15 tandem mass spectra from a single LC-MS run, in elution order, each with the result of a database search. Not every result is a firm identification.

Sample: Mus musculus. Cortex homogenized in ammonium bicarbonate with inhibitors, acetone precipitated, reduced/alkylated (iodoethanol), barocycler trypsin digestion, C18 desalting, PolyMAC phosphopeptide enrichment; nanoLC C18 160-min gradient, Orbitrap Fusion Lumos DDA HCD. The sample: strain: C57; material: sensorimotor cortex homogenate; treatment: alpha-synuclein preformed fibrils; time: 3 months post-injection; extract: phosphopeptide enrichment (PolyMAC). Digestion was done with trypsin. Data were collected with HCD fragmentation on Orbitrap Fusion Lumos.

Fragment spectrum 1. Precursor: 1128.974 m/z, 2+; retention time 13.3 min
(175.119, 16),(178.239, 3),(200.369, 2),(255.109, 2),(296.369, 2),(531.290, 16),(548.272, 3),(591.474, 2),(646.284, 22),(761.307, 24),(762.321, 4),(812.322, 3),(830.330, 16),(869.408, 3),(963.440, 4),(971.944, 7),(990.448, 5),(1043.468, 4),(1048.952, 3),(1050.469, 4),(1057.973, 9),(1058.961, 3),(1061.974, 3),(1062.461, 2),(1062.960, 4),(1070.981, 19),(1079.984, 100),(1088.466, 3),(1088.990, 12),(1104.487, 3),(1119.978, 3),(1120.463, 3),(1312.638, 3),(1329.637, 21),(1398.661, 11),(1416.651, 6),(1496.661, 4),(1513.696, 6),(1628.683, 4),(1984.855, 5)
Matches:
1) TDRGTDDS[Phospho]PKNSQEDLQDR	90%
Molecular formula: C84H138N29O42P
Bond coverage: 7 of 18
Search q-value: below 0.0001
Marked peaks: 175.119 y1; 531.290 y4; 646.284 b6; 761.307 b7; 830.330 b8-H3PO4; 971.944 y17-H3PO4^2; 990.448 y8; 1079.984 precursor-H3PO4^2; 1104.487 y9; 1119.978 precursor-H2O^2; 1120.463 precursor-NH3^2; 1329.637 y11; 1398.661 y12-H3PO4; 1496.661 y12; 1513.696 y13-H3PO4; 1628.683 b15-H3PO4; 1984.855 b18-H3PO4

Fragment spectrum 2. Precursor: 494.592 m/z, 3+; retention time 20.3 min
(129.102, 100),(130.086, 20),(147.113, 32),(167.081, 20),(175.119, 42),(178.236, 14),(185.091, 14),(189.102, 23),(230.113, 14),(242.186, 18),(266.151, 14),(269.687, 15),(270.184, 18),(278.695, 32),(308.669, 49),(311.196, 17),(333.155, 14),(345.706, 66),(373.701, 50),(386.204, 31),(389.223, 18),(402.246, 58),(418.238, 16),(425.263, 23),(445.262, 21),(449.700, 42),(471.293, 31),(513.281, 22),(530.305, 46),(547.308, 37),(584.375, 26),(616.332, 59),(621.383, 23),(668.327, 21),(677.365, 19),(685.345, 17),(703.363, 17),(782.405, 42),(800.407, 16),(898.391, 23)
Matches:
1) IKQTLPSS[Phospho]PTTTK	98%
Molecular formula: C61H109N16O24P
Bond coverage: 5 of 12
Marked peaks: 129.102 y1-H2O; 130.086 y1-NH3; 147.113 y1; 242.186 b2; 308.669 y6-H3PO4^2; 449.700 y8^2; 471.293 b4; 547.308 y5; 584.375 b5; 616.332 y6-H3PO4; 668.327 b12^2; 703.363 y7-H3PO4; 800.407 y8-H3PO4; 898.391 y8

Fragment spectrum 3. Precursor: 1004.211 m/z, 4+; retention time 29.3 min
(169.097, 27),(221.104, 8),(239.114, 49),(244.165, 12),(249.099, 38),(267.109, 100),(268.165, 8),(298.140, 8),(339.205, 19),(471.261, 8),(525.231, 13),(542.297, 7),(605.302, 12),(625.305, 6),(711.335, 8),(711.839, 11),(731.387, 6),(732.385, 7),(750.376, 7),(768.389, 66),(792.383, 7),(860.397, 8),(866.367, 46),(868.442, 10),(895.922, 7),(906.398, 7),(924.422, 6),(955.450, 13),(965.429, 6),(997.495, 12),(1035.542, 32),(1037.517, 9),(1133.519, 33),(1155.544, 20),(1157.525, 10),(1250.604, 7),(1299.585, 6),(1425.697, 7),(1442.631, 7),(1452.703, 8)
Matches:
1) HEPLQPSAHHSAEPAEAGKAETSESSGSAPAVPEASAS[Phospho]PK	70%
2) HEPLQPSAHHSAEPAEAGKAETSESSGSAPAVPEAS[Phospho]ASPK	20%
Localization is not certain.
Marked peaks (best match): 169.097 int PA; 239.114 a2; 244.165 y2; 249.099 b2-H2O; 267.109 b2; 268.165 int PAV; 298.140 int AEP; 339.205 int PLQ; 471.261 y5-H3PO4; 542.297 y6-H3PO4; 605.302 b5; 711.335 b13^2; 711.839 b13^2 13C; 768.389 y8-H3PO4; 860.397 b25^3; 866.367 y8; 965.429 y9; 997.495 b9; 1035.542 y11-H3PO4; 1133.519 y11

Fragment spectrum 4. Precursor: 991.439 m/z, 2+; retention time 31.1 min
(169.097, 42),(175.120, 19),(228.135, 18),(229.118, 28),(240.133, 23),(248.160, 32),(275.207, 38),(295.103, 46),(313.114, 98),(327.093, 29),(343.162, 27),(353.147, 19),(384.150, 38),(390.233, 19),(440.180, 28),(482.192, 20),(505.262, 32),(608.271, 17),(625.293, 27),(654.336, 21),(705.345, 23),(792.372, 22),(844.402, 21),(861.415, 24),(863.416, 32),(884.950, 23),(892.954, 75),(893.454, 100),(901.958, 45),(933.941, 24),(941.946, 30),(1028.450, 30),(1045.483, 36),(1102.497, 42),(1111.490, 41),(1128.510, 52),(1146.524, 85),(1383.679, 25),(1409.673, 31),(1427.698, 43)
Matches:
1) GGIDNPAITS[Phospho]DQEVDDKK	95%
Molecular formula: C78H129N22O36P
Bond coverage: 6 of 17
Marked peaks: 228.135 b3; 275.207 y2; 343.162 b4; 390.233 y3; 440.180 b5-NH3; 505.262 y4; 608.271 b7-NH3; 625.293 b7; 844.402 y7-NH3; 1045.483 y9-H3PO4; 1146.524 y10-H3PO4; 1427.698 y13-H3PO4

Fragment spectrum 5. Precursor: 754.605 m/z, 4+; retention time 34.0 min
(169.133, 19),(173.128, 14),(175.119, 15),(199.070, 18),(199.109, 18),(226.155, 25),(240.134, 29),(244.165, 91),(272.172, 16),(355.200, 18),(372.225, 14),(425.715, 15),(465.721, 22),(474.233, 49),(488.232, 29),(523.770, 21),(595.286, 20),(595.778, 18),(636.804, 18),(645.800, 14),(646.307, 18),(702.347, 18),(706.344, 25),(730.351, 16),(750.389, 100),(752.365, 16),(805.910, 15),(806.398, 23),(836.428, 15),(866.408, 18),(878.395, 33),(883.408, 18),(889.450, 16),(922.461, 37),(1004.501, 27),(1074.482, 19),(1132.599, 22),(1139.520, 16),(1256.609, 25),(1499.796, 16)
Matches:
1) TPGPPSSQGS[Phospho]PVDTQPAAQKDSSQTLEPK	75%
2) TPGPPSS[Phospho]QGSPVDTQPAAQKDSSQTLEPK	5%
3) TPGPPS[Phospho]SQGSPVDTQPAAQKDSSQTLEPK	5%
Localization is not certain.
Marked peaks (best match): 199.109 b2; 226.155 y2-H2O; 240.134 int PAA; 244.165 y2; 355.200 y3-H2O; 750.389 y14^2; 752.365 b8; 805.910 y15-NH3^2; 878.395 b10-H3PO4; 889.450 y8; 922.461 y17^2; 1004.501 y9; 1132.599 y10; 1499.796 y14

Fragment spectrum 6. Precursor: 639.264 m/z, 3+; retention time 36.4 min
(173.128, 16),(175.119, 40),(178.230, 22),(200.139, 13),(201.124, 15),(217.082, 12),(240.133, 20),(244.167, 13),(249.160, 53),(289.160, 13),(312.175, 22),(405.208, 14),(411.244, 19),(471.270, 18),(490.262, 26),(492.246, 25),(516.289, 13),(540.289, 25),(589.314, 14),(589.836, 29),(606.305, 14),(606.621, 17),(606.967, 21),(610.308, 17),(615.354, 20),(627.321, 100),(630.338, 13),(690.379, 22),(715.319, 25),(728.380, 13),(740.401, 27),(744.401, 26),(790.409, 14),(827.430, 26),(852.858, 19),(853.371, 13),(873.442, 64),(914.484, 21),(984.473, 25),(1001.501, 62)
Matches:
1) IGSMSDES[Phospho]DSSLSEVHR	40%
2) IGSMSDESDS[Phospho]SLSEVHR	25%
3) IGSMS[Phospho]DESDSSLSEVHR	20%
4) IGS[Phospho]MSDESDSSLSEVHR	10%
Localization is not certain.
Marked peaks (best match): 175.119 y1; 240.133 b3-H2O; 312.175 y2; 411.244 y3; 540.289 y4; 627.321 y5; 715.319 y13-H3PO4^2; 740.401 y6; 827.430 y7; 852.858 y16-H3PO4^2; 914.484 y8

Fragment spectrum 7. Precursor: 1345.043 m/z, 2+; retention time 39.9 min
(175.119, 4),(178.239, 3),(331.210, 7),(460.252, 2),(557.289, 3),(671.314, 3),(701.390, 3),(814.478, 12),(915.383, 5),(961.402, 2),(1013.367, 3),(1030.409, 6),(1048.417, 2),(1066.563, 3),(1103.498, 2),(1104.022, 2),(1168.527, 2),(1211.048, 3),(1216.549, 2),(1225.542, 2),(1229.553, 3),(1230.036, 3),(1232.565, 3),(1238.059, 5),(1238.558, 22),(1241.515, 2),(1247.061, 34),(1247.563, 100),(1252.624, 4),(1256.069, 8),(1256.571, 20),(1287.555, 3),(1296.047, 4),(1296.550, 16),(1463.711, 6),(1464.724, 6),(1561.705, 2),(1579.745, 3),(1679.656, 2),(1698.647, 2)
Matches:
1) T[Phospho]GESARSEDDAAS[Phospho]GEHDIQIEGVR	35%
2) TGES[Phospho]ARSEDDAAS[Phospho]GEHDIQIEGVR	30%
3) TGESARS[Phospho]EDDAAS[Phospho]GEHDIQIEGVR	25%
Localization is not certain.
Marked peaks (best match): 175.119 y1; 331.210 y3; 460.252 y4; 671.314 b7-H3PO4; 701.390 y6; 814.478 y7; 915.383 b9-H3PO4; 1013.367 b9; 1030.409 b10-H3PO4; 1066.563 y9; 1252.624 y11; 1296.047 precursor-H3PO4^2; 1463.711 y14-H3PO4; 1464.724 y14-H3PO4 13C; 1561.705 y14

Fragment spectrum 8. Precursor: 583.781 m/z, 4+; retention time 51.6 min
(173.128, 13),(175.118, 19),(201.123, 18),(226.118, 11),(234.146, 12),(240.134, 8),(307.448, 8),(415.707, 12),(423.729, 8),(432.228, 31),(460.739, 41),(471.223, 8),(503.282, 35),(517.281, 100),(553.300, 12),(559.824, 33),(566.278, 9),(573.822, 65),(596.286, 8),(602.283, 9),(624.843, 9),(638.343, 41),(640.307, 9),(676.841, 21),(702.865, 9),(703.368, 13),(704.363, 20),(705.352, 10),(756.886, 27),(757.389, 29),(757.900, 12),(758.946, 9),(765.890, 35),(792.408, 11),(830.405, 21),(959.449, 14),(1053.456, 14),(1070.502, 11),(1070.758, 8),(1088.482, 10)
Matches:
1) RRPGPSPDGLLEEGS[Phospho]PTMVEK	90%
Molecular formula: C95H159N28O36PS
Bond coverage: 8 of 20
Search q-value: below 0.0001
Marked peaks: 234.146 b4^2; 415.707 y8-H3PO4^2; 432.228 b8^2; 460.739 b9^2; 517.281 b10^2; 573.822 b11^2; 638.343 b12^2; 702.865 b13^2; 703.368 b13^2 13C; 704.363 y6; 765.890 b15-H3PO4^2; 830.405 y8-H3PO4; 959.449 y9-H3PO4

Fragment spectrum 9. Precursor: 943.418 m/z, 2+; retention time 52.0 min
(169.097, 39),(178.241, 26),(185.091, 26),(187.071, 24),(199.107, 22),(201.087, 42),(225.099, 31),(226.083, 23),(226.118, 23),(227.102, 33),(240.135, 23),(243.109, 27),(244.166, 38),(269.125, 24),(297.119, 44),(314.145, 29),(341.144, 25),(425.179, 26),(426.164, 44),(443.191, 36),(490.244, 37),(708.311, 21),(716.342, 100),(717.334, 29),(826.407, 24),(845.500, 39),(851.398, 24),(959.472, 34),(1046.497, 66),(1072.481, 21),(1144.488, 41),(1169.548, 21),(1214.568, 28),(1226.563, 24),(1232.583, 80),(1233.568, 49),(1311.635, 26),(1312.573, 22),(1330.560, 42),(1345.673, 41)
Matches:
1) QNAEIWSSTEETVS[Phospho]PK	80%
2) QNAEIWSSTEET[Phospho]VSPK	5%
Localization is not certain.
Marked peaks (best match): 201.087 int AE; 225.099 b2-H2O; 226.083 b2-NH3; 243.109 b2; 244.166 y2; 297.119 b3-NH3; 314.145 b3; 425.179 b4-H2O; 426.164 b4-NH3; 443.191 b4; 959.472 y9-H3PO4; 1046.497 y10-H3PO4; 1144.488 y10; 1232.583 y11-H3PO4; 1330.560 y11; 1345.673 y12-H3PO4

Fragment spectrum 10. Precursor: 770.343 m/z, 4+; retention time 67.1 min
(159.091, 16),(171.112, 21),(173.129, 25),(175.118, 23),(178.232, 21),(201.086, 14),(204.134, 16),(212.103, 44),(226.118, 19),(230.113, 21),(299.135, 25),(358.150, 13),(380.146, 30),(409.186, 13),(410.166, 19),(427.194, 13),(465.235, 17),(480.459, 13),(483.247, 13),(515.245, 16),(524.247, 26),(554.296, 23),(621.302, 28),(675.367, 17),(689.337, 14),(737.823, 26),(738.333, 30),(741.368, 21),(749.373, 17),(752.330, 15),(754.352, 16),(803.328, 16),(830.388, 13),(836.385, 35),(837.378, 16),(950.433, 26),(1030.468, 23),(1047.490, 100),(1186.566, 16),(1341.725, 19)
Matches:
1) TGTWS[Phospho]PERGPPIDMPNSQPNSQSVEMR	65%
2) T[Phospho]GTWSPERGPPIDMPNSQPNSQSVEMR	10%
3) TGT[Phospho]WSPERGPPIDMPNSQPNSQSVEMR	10%
Localization is not certain.
Marked peaks (best match): 159.091 imm. W; 175.118 y1; 212.103 int PN; 226.118 int QP; 299.135 int PNS; 427.194 int PNSQ; 515.245 y9-H2O^2; 524.247 y9^2; 621.302 y5; 737.823 b13^2; 749.373 y6; 754.352 b14-H3PO4^2; 803.328 b14^2; 836.385 y7; 950.433 y8; 1030.468 y9-NH3; 1047.490 y9

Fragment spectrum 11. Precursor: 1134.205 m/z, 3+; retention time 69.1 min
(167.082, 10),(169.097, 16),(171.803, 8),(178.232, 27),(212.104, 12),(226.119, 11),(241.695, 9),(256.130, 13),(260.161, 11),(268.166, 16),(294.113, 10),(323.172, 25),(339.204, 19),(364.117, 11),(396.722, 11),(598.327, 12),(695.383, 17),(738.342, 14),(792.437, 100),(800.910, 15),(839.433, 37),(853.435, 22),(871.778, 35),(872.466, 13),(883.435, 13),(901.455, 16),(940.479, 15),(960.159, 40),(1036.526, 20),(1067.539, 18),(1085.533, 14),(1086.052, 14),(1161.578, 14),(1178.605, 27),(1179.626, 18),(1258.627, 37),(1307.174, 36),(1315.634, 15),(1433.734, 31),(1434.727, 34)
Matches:
1) KGTTPSDLTPDDS[Phospho]PLQSFPASPTSTPPPAPASR	40%
2) KGTTPSDLTPDDSPLQS[Phospho]FPASPTSTPPPAPASR	10%
Localization is not certain.
Marked peaks (best match): 169.097 b2-NH3; 256.130 int PAS; 339.204 int PLQ; 396.722 y8^2; 598.327 y6; 695.383 y7; 792.437 y8; 883.435 b9-H2O; 901.455 b9; 1161.578 y12-NH3; 1178.605 y12; 1433.734 y15; 1434.727 y15 13C

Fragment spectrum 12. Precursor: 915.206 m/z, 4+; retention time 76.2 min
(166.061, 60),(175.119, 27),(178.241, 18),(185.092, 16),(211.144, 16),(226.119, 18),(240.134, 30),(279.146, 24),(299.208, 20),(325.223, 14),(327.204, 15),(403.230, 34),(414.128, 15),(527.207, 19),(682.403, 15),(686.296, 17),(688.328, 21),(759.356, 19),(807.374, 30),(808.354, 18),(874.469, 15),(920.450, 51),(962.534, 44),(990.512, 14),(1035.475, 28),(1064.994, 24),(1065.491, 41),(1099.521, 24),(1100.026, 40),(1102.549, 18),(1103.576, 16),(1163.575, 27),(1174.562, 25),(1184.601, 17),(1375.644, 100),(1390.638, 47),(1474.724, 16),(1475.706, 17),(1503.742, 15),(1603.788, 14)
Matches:
1) LPGHSTILNSTKLPS[Phospho]SDNLQVPDKDLGTMDVER	35%
2) LPGHSTILNSTKLPSS[Phospho]DNLQVPDKDLGTMDVER	30%
3) LPGHS[Phospho]TILNSTKLPSSDNLQVPDKDLGTMDVER	10%
4) LPGHST[Phospho]ILNSTKLPSSDNLQVPDKDLGTMDVER	5%
Localization is not certain.
Marked peaks (best match): 175.119 y1; 211.144 b2; 403.230 y3; 688.328 y12^2; 807.374 y7; 920.450 y8; 1035.475 y9; 1099.521 y20-H3PO4^2; 1100.026 y20-H3PO4^2 13C; 1103.576 b11-H2O; 1163.575 y10; 1375.644 y12; 1474.724 y13

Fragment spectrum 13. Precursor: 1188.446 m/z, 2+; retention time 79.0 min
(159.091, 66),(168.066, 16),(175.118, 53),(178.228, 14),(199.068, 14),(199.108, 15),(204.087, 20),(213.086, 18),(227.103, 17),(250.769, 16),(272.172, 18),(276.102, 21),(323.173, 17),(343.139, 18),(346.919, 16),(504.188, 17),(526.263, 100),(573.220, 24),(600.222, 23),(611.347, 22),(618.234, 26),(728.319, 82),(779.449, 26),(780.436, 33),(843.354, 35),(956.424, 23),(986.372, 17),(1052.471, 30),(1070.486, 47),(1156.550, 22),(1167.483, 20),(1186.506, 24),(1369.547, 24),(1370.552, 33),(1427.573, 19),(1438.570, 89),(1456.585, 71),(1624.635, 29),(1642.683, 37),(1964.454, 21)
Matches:
1) SGMSSWWSS[Phospho]DDNLDSDSTYR	95%
Molecular formula: C95H135N26O42PS
Bond coverage: 7 of 19
Marked peaks: 159.091 imm. W; 175.118 y1; 276.102 b3; 526.263 y4; 618.234 b6-H2O; 728.319 y6; 843.354 y7; 956.424 y8; 1052.471 y9-H2O; 1070.486 y9; 1167.483 y10-H2O; 1369.547 y12-H3PO4; 1370.552 y12-H3PO4 13C; 1456.585 y13-H3PO4; 1642.683 y14-H3PO4

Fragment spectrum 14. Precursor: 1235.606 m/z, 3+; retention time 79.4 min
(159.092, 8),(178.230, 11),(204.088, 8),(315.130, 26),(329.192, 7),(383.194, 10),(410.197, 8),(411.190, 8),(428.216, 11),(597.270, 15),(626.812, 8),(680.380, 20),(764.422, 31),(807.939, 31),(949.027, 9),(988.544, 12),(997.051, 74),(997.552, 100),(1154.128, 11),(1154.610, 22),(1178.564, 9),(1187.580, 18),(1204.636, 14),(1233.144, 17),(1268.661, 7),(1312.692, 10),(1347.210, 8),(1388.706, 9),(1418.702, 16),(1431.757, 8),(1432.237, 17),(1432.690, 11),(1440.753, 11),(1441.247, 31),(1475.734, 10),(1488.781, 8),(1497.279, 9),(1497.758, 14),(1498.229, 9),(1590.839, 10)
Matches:
1) QDALWIS[Phospho]TSSAGTGGAEPPALSPAPASPARPVSPAPGR	35%
2) QDALWISTS[Phospho]SAGTGGAEPPALSPAPASPARPVSPAPGR	20%
3) QDALWIST[Phospho]SSAGTGGAEPPALSPAPASPARPVSPAPGR	20%
4) QDALWISTSS[Phospho]AGTGGAEPPALSPAPASPARPVSPAPGR	15%
Localization is not certain.
Marked peaks (best match): 159.092 imm. W; 315.130 b3; 329.192 y3; 410.197 b4-H2O; 411.190 b4-NH3; 428.216 b4; 597.270 b5-NH3; 680.380 y14^2; 764.422 y16^2; 807.939 y17^2; 988.544 y21-NH3^2; 997.051 y21^2; 997.552 y21^2 13C; 1154.128 y25^2; 1204.636 y26^2; 1233.144 y27^2; 1268.661 y28^2; 1440.753 y32-H3PO4^2; 1441.247 y32-H3PO4^2 13C; 1497.279 y33-H3PO4^2

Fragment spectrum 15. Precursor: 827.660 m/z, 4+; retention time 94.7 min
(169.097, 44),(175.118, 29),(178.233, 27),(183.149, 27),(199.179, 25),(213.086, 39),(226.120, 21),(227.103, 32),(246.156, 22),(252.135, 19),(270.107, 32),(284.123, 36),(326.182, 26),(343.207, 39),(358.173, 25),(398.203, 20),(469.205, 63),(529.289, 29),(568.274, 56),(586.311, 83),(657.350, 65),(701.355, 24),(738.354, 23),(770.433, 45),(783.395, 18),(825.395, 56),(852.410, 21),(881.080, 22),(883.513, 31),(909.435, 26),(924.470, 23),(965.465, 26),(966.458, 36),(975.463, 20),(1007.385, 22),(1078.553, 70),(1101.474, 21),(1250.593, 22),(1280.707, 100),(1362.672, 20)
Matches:
1) TLDGEAGS[Phospho]PVGPDALPADGQVPATQLLAGWPAR	65%
2) T[Phospho]LDGEAGSPVGPDALPADGQVPATQLLAGWPAR	25%
Localization is not certain.
Marked peaks (best match): 175.118 y1; 246.156 y2; 270.107 int GPD; 284.123 int PDA; 326.182 y3-NH3; 343.207 y3; 398.203 int PATQ; 469.205 int PADGQ; 529.289 y4; 568.274 int PADGQV; 586.311 y5; 657.350 y6; 770.433 y7; 883.513 y8; 909.435 b10-H3PO4; 966.458 b11-H3PO4; 1280.707 y12; 1362.672 b15-H3PO4